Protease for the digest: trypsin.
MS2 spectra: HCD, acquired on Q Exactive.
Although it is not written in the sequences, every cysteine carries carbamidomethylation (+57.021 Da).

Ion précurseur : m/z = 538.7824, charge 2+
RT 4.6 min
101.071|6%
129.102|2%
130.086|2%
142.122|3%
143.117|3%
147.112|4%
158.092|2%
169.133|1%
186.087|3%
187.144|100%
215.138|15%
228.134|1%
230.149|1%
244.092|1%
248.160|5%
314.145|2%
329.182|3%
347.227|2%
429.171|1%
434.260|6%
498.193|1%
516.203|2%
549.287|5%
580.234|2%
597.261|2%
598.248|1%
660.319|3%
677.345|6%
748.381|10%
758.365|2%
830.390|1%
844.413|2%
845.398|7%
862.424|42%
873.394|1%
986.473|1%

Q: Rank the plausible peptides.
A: TINAQDSVTK (99%)

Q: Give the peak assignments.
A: a2 at 187.144 | y8 at 862.424 | b2 at 215.138 | y7 at 748.381 | y8-NH3 at 845.398 | immonium Q at 101.071 | y6 at 677.345 | y4 at 434.260 | y5 at 549.287 | y2 at 248.160 | y1 at 147.112 | b3 at 329.182 | int(NA) at 186.087 | y6-NH3 at 660.319 | int(NA-CO) at 158.092 | y1-H2O at 129.102 | int(NAQ) at 314.145 | y1-NH3 at 130.086 | y8-H2O at 844.413 | y3 at 347.227 | int(NAQD) at 429.171 | int(IN) at 228.134 | int(QD) at 244.092 | y2-H2O at 230.149